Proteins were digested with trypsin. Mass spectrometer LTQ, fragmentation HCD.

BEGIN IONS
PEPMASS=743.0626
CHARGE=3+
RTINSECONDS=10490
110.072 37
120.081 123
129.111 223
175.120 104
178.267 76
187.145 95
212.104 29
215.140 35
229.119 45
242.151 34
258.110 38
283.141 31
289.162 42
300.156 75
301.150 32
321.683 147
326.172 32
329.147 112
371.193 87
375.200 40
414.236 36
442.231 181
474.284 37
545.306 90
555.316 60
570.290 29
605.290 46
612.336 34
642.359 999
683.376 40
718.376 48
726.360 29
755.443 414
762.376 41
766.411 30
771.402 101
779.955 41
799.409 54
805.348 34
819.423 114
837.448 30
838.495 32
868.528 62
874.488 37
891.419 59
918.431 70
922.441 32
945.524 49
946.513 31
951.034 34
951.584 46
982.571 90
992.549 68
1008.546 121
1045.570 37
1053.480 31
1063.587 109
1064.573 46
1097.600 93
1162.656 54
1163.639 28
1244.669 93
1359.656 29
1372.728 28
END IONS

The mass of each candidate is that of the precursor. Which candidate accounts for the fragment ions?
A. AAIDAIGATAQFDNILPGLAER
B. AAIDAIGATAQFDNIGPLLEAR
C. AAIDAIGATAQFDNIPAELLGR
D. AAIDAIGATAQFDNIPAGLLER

A, peptide AAIDAIGATAQFDNILPGLAER.

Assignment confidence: 0.99
Peak assignments: 175.120 (y1+), 375.200 (y3+), 545.306 (y5+), 642.359 (y6+), 321.683 (y6++), 755.443 (y7+), 868.528 (y8+), 982.571 (y9+), 1097.600 (y10+), 1244.669 (y11+), 1372.728 (y12+), 371.193 (b4+), 442.231 (b5+), 555.316 (b6+), 612.336 (b7+), 683.376 (b8+), 1359.656 (b14+), 766.411 (b9-H2O+), 837.448 (b10-H2O+), 414.236 (a5+), 229.119 (int(ID)), 242.151 (int(AIG)), 283.141 (int(TAQ-H2O)), 300.156 (int(AID)), 301.150 (int(TAQ)), 120.081 (imm(F))